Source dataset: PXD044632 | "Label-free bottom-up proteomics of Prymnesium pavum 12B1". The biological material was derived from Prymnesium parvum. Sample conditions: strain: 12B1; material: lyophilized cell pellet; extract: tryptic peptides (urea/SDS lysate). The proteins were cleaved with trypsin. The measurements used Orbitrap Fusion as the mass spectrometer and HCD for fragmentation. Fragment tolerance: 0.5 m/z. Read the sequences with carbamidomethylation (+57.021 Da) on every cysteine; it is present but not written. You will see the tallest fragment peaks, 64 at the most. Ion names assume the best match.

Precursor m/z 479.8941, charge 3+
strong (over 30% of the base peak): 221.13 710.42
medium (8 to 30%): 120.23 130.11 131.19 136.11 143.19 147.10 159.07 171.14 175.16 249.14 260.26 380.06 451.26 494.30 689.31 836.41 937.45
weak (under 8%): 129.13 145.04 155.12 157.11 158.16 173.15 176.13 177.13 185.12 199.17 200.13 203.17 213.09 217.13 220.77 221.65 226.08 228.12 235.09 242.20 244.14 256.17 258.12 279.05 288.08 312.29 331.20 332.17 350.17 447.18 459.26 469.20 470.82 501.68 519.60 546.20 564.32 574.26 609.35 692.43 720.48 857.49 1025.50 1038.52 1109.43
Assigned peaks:
- y1, 175.16
- y2, 312.29
- y3, 459.26
- y4, 574.26
- y5, 689.31
- y6, 836.41
- y7, 937.45
- y7++, 469.20
- y8, 1038.52
- y9, 1109.43
- y12+++, 451.26
- b2, 159.07
- b3, 258.12
- b6-H2O++, 242.20
- a2, 131.19
- imm F, 120.23
Putative IDs: {"SAVAATTFDDFHR": "confident, 99%"}
Precursor error: -5.5 ppm
Explained intensity: 29%
Bond coverage: 12 of 12
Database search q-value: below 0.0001
Species: Prymnesium parvum
Order taken from the database: none